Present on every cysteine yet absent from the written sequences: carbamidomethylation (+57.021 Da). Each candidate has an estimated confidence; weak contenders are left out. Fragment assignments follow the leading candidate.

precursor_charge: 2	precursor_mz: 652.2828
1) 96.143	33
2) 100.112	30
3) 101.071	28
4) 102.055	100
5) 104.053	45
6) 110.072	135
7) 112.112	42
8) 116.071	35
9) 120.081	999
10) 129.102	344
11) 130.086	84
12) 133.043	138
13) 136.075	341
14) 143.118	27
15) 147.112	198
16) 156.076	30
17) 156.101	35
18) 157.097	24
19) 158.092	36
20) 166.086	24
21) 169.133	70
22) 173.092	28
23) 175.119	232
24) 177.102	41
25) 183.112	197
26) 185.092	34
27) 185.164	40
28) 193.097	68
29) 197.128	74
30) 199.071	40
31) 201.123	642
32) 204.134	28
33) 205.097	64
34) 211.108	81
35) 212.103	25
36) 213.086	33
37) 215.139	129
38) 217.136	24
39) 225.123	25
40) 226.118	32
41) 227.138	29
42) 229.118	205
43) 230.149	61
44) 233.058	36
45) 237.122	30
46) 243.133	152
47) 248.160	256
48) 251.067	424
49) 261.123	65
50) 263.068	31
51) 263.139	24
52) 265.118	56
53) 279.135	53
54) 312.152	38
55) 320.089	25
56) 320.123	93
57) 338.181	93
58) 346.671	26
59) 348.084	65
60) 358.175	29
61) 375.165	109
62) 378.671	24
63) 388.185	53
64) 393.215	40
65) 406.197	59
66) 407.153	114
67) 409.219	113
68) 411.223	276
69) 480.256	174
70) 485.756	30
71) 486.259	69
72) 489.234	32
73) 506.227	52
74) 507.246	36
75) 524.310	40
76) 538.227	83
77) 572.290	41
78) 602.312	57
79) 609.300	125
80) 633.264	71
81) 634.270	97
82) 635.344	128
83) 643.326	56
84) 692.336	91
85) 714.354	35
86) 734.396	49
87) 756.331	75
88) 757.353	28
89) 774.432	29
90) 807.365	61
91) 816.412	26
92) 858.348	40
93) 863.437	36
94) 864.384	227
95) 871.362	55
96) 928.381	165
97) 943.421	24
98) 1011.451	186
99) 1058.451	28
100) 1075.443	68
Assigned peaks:
175.119 y1+ +R
338.181 y2+ +Y
409.219 y3+ +A
480.256 y4+ +A
609.300 y5+ +E
756.331 y6+ +M(+15.99)
378.671 y6++
871.362 y7+ +D
928.381 y8+ +G
1075.443 y9+ +F
538.227 y9++
229.118 b2+ +EV
158.092 y1-NH3+
692.336 y6-CH4SO+
346.671 y6-CH4SO++
807.365 y7-CH4SO+
864.384 y8-CH4SO+
1011.451 y9-CH4SO+
506.227 y9-CH4SO++
211.108 b2-H2O+
358.175 b3-H2O+
102.055 a1+
201.123 a2+
320.089 internal GDM(+15.99)
320.123 internal FGD
104.053 M immonium
120.081 F immonium
136.075 Y immonium
Interpretation: EVFGDM(+15.99)EAAYR (confidence 99%)
Modifications: oxidation on M6
Precursor error: -3.1 ppm
Cleavages seen: 9 of 10
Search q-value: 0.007
Residues the ladder does not order: E1-V2

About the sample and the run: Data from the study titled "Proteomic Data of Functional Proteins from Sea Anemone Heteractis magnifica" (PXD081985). Proteins of the sea anemone Heteractis magnifica tentacle and column were profiled by integrating transcriptome and shotgun proteomics to catalogue venom and functional protein families. This deposit holds tissue proteome runs; the tissues were compared descriptively. The proteins were cleaved with trypsin. Spectra were recorded on Q Exactive using HCD fragmentation.